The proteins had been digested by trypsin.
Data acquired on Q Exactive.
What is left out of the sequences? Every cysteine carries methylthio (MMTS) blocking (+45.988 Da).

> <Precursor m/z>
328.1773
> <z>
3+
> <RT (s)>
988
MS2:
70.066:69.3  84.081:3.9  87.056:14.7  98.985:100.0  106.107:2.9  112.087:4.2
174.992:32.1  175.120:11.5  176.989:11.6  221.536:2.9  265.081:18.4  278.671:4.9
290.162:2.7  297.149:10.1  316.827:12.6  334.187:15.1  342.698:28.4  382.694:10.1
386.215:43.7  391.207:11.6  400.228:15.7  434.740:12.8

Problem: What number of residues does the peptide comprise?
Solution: 8 residues.

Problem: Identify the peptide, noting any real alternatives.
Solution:
#1 NPSQRPQR (high, 99%)

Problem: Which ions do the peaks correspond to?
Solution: 175.120 y1 +R, 400.228 y3 +PQ, 278.671 y4^2 +R, 342.698 y5^2 +Q, 386.215 y6^2 +S, 434.740 y7^2 +P, 290.162 y7^3, 334.187 y5-17^2, 87.056 a1, 70.066 P immonium, 112.087 R-17 immonium